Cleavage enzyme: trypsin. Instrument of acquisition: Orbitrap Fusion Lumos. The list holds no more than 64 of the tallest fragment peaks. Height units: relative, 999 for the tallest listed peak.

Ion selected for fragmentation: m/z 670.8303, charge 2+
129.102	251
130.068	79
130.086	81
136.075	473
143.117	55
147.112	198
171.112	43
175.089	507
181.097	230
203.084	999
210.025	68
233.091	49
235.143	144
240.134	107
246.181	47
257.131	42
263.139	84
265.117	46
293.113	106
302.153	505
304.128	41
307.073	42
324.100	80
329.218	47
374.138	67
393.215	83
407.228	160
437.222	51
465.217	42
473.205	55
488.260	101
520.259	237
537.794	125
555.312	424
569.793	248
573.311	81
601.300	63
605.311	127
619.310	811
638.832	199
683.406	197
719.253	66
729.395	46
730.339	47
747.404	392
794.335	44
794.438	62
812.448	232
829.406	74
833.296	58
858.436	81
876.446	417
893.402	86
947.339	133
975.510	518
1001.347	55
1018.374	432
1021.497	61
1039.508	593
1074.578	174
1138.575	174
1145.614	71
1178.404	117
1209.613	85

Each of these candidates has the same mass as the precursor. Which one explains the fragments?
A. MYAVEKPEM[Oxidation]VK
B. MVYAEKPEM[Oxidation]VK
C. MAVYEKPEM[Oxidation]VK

C, which is MAVYEKPEM[Oxidation]VK. In terms of matched b and y ions, the counts are 11 for A, 9 for B and 15 for C.

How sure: secure, 99%
Assignments: 129.102 (y1-H2O) | 130.086 (y1-NH3) | 136.075 (imm. Y) | 143.117 (internal AV-CO) | 147.112 (y1) | 171.112 (internal AV) | 175.089 (a2) | 203.084 (b2) | 235.143 (internal VY-CO) | 246.181 (y2) | 263.139 (internal VY) | 265.117 (internal YE-CO) | 293.113 (internal YE) | 302.153 (b3) | 329.218 (y3-CH4SO) | 374.138 (internal PEM[Oxidation]) | 393.215 (y3) | 437.222 (a4) | 465.217 (b4) | 473.205 (internal PEM[Oxidation]V) | 488.260 (y8-CH4SO 2+) | 520.259 (y8 2+) | 537.794 (y9-CH4SO 2+) | 555.312 (y5-CH4SO) | 569.793 (y9 2+) | 573.311 (y10-CH4SO 2+) | 601.300 (y5-H2O) | 605.311 (y10 2+) | 619.310 (y5) | 638.832 (precursor-CH4SO 2+) | 683.406 (y6-CH4SO) | 729.395 (y6-H2O) | 747.404 (y6) | 812.448 (y7-CH4SO) | 858.436 (y7-H2O) | 876.446 (y7) | 975.510 (y8-CH4SO) | 1021.497 (y8-H2O) | 1039.508 (y8) | 1074.578 (y9-CH4SO) | 1138.575 (y9) | 1145.614 (y10-CH4SO) | 1209.613 (y10)